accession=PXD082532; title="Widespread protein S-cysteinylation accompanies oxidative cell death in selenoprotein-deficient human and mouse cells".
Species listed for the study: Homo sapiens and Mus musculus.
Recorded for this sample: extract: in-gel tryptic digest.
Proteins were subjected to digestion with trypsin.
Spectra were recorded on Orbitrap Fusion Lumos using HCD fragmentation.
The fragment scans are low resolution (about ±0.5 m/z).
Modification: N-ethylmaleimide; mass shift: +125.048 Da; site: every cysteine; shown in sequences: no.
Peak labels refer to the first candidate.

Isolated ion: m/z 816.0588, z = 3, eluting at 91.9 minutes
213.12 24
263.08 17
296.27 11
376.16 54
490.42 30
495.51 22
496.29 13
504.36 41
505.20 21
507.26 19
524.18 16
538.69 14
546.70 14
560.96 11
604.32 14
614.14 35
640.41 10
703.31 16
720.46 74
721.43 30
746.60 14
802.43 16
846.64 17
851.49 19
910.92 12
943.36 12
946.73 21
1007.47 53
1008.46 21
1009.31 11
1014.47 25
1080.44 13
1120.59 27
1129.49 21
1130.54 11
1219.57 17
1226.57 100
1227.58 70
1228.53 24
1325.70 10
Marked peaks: {"y3^2": 213.12, "y4": 524.18, "y6": 720.46, "y7": 851.49, "y8": 1014.47, "y9": 1129.49, "y10": 1226.57, "y10^2": 614.14, "y11": 1325.70, "b2": 263.08, "b3": 376.16, "b8": 1007.47, "b8^2": 504.36, "b9": 1120.59, "b9^2": 560.96, "b10": 1219.57, "y4-NH3": 507.26, "y6-NH3": 703.31, "y6 iso1": 721.43, "b8 iso1": 1008.46, "y9 iso1": 1130.54, "y10 iso1": 1227.58}
Suggested sequence: M(+15.99)DLEKPNYIVPDYMPVVYDK picked at isotope +1, moderate
Observed mass: 2445.155 Da (M+1 peak)